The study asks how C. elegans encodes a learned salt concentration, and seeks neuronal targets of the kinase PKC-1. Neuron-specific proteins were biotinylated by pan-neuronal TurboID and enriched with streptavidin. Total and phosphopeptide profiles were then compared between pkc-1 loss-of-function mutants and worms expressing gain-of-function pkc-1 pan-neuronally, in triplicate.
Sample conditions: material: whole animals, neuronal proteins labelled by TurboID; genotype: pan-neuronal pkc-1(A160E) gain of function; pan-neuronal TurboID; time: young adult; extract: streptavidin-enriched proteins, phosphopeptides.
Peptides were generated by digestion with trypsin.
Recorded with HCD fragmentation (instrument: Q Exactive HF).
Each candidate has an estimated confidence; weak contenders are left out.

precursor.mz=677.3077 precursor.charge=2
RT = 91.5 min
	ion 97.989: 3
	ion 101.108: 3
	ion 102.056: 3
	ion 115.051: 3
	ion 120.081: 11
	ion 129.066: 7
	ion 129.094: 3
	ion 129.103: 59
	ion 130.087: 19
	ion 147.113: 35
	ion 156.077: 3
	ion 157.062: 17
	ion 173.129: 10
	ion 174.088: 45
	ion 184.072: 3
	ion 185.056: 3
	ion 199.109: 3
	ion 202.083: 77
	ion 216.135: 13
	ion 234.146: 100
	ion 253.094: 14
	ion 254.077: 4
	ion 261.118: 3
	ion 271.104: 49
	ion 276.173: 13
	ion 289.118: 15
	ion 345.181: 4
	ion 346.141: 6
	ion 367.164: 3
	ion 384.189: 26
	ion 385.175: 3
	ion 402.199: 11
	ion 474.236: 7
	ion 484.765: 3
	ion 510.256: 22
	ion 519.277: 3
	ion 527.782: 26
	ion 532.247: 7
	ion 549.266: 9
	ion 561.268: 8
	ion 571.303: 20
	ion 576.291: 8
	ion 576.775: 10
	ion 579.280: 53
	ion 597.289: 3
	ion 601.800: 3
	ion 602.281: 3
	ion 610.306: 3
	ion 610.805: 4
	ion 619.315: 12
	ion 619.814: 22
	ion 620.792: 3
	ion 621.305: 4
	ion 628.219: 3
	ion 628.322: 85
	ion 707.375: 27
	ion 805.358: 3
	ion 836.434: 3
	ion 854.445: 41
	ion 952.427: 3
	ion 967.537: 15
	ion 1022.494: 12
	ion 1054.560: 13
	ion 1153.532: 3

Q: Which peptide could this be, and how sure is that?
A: NSSLFKS[+79.9663]FESK, near certain

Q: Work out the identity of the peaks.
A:
234.146  y2+
628.322  p-H3PO4++
202.083  b2+
129.103  y1-H2O+
579.280  y5-H3PO4+
271.104  b3-H2O+
174.088  a2+
854.445  y7-H3PO4+
147.113  y1+
707.375  y6-H3PO4+
384.189  b4-H2O+
527.782  y9-H3PO4++
510.256  y4+
571.303  y10-H3PO4++
130.087  y1-NH3+
289.118  b3+
967.537  y8-H3PO4+
216.135  y2-H2O+
1054.560  y9-H3PO4+
276.173  int(FK)
1022.494  b9-H3PO4+
402.199  b4+
120.081  immonium F
576.775  y9++
549.266  b5+
532.247  b5-NH3+
345.181  y3-H2O+
184.072  b2-H2O+
952.427  y7+
385.175  b4-NH3+
805.358  y6+
101.108  immonium K
185.056  b2-NH3+
102.056  immonium E
261.118  a3+

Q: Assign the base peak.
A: m/z 234.146 is labelled y2+, which refers to the last 2 residues (SK), charge 1+.